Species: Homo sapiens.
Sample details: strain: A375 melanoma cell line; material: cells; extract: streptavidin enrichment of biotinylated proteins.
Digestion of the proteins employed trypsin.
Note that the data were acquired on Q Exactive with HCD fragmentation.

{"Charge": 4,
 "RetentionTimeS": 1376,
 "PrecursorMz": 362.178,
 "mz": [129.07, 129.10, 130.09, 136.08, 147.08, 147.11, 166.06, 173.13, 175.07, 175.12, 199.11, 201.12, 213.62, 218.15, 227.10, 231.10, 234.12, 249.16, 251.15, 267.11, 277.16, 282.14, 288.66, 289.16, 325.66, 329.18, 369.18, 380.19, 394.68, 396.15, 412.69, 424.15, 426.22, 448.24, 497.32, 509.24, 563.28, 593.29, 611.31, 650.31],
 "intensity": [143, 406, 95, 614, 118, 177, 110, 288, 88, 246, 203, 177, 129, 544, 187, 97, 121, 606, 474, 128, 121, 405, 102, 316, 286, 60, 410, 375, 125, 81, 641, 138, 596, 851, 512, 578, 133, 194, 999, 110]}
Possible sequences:
1. LHEELSSSHHNR (confidence 0.99)
Modified residues: none | Elemental formula: C59H92N22O21 | Backbone bonds with an ion: 10 of 11 | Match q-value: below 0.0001 | Protein: Corepressor interacting with RBPJ 1 (CIR1, Q86X95) | Taxon: Homo sapiens
Peaks accounted for: 412.69 y7++; 426.22 y3+; 509.24 b4+; 251.15 b2+; 369.18 y6++; 282.14 y4++; 380.19 b3+; 289.16 y2+; 325.66 y5++; 175.12 y1+; 563.28 y4+; 213.62 y3++; 650.31 y5+; 396.15 int HEE